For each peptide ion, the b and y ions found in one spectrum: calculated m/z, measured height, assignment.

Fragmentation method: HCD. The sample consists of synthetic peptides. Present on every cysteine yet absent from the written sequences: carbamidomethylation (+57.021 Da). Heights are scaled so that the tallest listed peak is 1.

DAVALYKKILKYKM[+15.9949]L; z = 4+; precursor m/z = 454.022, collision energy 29
132.102 / 0.04 y1+
187.071 / 0.31 b2+
279.137 / 0.06 y2+
285.651 / 0.01 y4++
286.140 / 0.04 b3+
349.699 / 0.02 y5++
357.177 / 0.01 b4+
394.254 / 0.01 y9+++
406.241 / 0.02 y6++
407.232 / 0.04 y3+
445.261 / 0.12 b8++
448.609 / 0.08 y10+++
462.783 / 0.02 y7++
486.304 / 0.23 y11+++
509.983 / 1.00 y12+++
526.830 / 0.05 y8++
543.005 / 0.92 y13+++
561.328 / 0.02 b14+++
566.684 / 0.13 y14+++
570.296 / 0.07 y4+
590.878 / 0.10 y9++
672.410 / 0.28 y10++
698.391 / 0.06 y5+
728.952 / 0.24 y11++
764.470 / 0.22 y12++
811.475 / 0.04 y6+
924.559 / 0.02 y7+
1052.654 / 0.03 y8+

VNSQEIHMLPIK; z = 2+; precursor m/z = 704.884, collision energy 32
147.113 / 1.00 y1+
214.119 / 0.36 b2+
260.197 / 0.15 y2+
301.151 / 0.15 b3+
357.250 / 0.97 y3+
426.262 / 0.41 y7++
470.334 / 0.30 y4+
558.252 / 0.11 b5+
598.329 / 0.37 y10++
601.374 / 0.20 y5+
655.350 / 0.22 y11++
671.336 / 0.06 b6+
738.433 / 0.39 y6+
808.395 / 0.16 b7+
851.517 / 0.31 y7+
939.435 / 0.29 b8+
980.560 / 0.30 y8+
1052.519 / 0.39 b9+
1108.618 / 0.11 y9+
1195.650 / 0.36 y10+
1262.656 / 0.06 b11+

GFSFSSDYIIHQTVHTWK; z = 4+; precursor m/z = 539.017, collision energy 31
147.113 / 0.12 y1+
205.097 / 0.34 b2+
292.129 / 0.12 b3+
333.192 / 0.11 y2+
434.240 / 0.10 y3+
518.770 / 0.35 y8++
543.279 / 0.03 y13+++
571.299 / 0.14 y4+
572.290 / 0.16 y14+++
575.312 / 0.26 y9++
631.854 / 0.18 y10++
713.385 / 0.30 y11++
770.899 / 0.38 y12++
771.415 / 0.40 y6+
814.415 / 0.35 y13++
857.931 / 1.00 y14++
899.473 / 0.18 y7+
1036.532 / 0.17 y8+
1149.616 / 0.05 y9+

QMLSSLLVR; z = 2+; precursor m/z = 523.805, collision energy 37
175.119 / 0.50 y1+
274.187 / 0.08 y2+
373.190 / 0.06 b3+
387.271 / 0.19 y3+
500.355 / 0.15 y4+
587.388 / 0.44 y5+
674.420 / 1.00 y6+
787.504 / 0.92 y7+
918.544 / 0.07 y8+

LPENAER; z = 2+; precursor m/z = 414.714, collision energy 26
175.119 / 0.06 y1+
211.144 / 0.02 b2+
304.162 / 0.01 y2+
340.187 / 0.01 b3+
358.172 / 1.00 y6++
375.199 / 0.02 y3+
489.242 / 0.13 y4+
618.284 / 0.22 y5+
715.337 / 0.24 y6+

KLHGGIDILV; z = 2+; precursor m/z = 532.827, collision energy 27
118.086 / 0.10 y1+
231.170 / 0.27 y2+
242.186 / 0.01 b2+
344.254 / 0.01 y3+
361.203 / 0.11 b7++
379.245 / 0.04 b3+
417.745 / 0.61 b8++
436.267 / 0.01 b4+
474.287 / 0.69 b9++
606.372 / 0.04 b6+
686.408 / 0.01 y7+
721.399 / 0.18 b7+
823.467 / 0.02 y8+
834.483 / 1.00 b8+
947.567 / 0.27 b9+

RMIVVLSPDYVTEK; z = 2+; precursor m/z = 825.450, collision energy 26
147.113 / 0.48 y1+
276.155 / 0.35 y2+
377.203 / 1.00 y3+
476.271 / 0.18 y4+
500.301 / 0.19 b4+
587.818 / 0.16 b10++
599.370 / 0.18 b5+
639.335 / 0.54 y5+
687.876 / 0.07 b12++
712.454 / 0.32 b6+
752.397 / 0.08 b13++
799.486 / 0.57 b7+
851.415 / 0.25 y7+
938.447 / 0.20 y8+
1011.566 / 0.88 b9+
1051.531 / 0.07 y9+
1174.629 / 0.28 b10+
1273.697 / 0.48 b11+
1374.745 / 0.07 b12+
1503.788 / 0.18 b13+

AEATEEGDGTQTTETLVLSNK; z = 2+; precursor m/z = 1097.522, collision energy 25
348.188 / 0.45 y3+
461.272 / 1.00 y4+
560.340 / 0.60 y5+
631.257 / 0.27 b6+
803.305 / 0.47 b8+
846.918 / 0.21 y16++
903.515 / 0.31 y8+
961.963 / 0.21 y18++
1004.562 / 0.50 y9+
1105.610 / 0.52 y10+
1233.668 / 0.38 y11+
1391.738 / 0.52 y13+
1506.765 / 0.26 y14+
1563.786 / 0.72 y15+
1692.829 / 0.52 y16+

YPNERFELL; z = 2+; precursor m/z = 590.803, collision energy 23
132.102 / 0.11 y1+
245.186 / 0.16 y2+
261.123 / 0.09 b2+
375.166 / 0.02 b3+
460.745 / 0.02 y7++
468.714 / 0.14 b7++
504.209 / 0.03 b4+
509.272 / 1.00 y8++
521.297 / 0.01 y4+
525.256 / 0.60 b8++
660.310 / 0.03 b5+
677.398 / 0.04 y5+
806.441 / 0.05 y6+
920.484 / 0.32 y7+
936.421 / 0.23 b7+
1017.536 / 0.20 y8+
1049.505 / 0.14 b8+

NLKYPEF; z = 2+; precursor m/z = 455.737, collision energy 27
166.086 / 1.00 y1+
228.134 / 0.15 b2+
260.150 / 0.01 b4++
295.129 / 0.03 y2+
308.676 / 0.02 b5++
342.174 / 0.06 y5++
356.229 / 0.13 b3+
373.198 / 0.02 b6++
392.182 / 0.52 y3+
398.716 / 0.01 y6++
519.293 / 0.49 b4+
555.245 / 0.20 y4+
616.345 / 0.05 b5+
683.340 / 0.39 y5+
745.388 / 0.21 b6+
796.424 / 0.06 y6+

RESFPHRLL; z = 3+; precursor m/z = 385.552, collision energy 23
132.102 / 0.11 y1+
245.186 / 0.02 y2+
269.677 / 0.05 y4++
286.151 / 0.11 b2+
309.156 / 0.01 b5++
318.203 / 0.91 y5++
373.183 / 0.66 b3+
377.685 / 0.06 b6++
391.737 / 0.02 y6++
401.287 / 0.22 y3+
435.253 / 0.03 y7++
455.736 / 0.12 b7++
512.278 / 0.04 b8++
520.251 / 1.00 b4+
538.346 / 0.71 y4+
617.304 / 0.03 b5+
635.399 / 0.71 y5+
869.499 / 0.02 y7+